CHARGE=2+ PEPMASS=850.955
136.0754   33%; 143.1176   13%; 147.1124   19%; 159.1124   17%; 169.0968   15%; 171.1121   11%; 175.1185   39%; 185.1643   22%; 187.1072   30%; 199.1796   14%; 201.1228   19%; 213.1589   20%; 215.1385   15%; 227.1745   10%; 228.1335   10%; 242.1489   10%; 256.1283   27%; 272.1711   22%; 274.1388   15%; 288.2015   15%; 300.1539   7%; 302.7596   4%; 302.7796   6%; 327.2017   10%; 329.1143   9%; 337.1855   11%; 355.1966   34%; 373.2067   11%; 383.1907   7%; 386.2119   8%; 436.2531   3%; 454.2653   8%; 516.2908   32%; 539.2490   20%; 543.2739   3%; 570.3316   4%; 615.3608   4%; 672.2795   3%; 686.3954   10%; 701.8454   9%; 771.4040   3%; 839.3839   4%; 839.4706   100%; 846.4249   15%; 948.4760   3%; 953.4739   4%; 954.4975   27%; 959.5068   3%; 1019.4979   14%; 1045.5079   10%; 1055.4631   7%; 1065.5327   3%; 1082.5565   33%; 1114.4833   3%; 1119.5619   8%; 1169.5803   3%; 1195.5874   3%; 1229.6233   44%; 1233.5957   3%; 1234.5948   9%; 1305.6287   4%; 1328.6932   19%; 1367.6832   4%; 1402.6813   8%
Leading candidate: SVSVVFQDPATALNPR [99%]
Share of listed intensity explained: 51%
Bonds covered: 11 of 15
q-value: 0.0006
Measured neutral mass: 1699.895 Da
Peak assignments:
ion	m/z
y1	175.1185
y2	272.1711
y3	386.2119
y5	570.3316
y8	839.4706
y9	954.4975
y10	1082.5565
y11	1229.6233
y12	1328.6932
b2	187.1072
b3	274.1388
b4	373.2067
y10-NH3	1065.5327
b2-H2O	169.0968
b3-H2O	256.1283
b4-H2O	355.1966
b5-H2O	454.2653
a2	159.1124
internal LN	228.1335

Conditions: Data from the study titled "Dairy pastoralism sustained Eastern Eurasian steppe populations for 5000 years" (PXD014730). The sample: organism: Homo sapiens (ancient); material: dental calculus; extract: demineralized, SP3 protein extraction. Enzymatic digestion was performed using trypsin. Instrument: Q Exactive.